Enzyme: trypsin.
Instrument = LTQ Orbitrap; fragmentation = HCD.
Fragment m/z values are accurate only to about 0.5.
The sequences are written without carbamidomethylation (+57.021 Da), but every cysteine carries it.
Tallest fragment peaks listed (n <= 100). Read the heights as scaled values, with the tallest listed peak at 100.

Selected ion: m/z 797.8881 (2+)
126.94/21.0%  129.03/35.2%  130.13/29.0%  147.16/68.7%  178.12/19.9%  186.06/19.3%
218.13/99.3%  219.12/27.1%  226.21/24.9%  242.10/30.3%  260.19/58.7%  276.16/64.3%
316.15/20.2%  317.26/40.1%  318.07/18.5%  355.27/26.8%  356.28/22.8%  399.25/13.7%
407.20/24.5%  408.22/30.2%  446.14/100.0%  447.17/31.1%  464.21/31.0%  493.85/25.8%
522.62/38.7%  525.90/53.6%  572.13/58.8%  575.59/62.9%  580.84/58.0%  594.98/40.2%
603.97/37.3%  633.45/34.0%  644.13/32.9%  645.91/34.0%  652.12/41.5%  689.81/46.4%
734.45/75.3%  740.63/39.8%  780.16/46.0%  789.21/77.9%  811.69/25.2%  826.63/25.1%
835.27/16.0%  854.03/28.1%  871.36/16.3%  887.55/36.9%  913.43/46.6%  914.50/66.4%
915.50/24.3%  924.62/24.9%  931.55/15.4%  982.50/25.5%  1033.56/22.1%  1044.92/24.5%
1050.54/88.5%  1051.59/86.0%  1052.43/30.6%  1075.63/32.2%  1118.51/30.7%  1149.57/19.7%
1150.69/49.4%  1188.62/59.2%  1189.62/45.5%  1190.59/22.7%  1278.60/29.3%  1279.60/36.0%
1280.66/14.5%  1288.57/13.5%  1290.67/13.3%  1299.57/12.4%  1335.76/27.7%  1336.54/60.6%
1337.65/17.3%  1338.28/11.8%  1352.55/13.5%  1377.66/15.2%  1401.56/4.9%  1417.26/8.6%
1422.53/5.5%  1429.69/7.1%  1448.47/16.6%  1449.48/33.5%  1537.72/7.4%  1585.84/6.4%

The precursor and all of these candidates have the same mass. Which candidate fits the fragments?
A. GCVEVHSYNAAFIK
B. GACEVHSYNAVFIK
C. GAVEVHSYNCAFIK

GCVEVHSYNAAFIK (A). How many b and y ions match? 20 for A, 10 for B and 10 for C.

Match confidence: 99%
What each peak is: 446.14 -> b4; 218.13 -> b2; 1050.54 -> y9; 789.21 -> prec-H2O²⁺; 147.16 -> y1; 575.59 -> y10²⁺; 1188.62 -> b11; 260.19 -> y2; 525.90 -> y9²⁺; 913.43 -> y8; 1189.62 -> b11 M+1; 594.98 -> b11²⁺; 317.26 -> b3; 129.03 -> y1-H2O; 447.17 -> b4 M+1; 1278.60 -> y11; 1335.76 -> b12; 826.63 -> y7; 407.20 -> y3; 1033.56 -> y9-NH3; 1149.57 -> y10; 1448.47 -> b13; 1377.66 -> y12; 1537.72 -> y13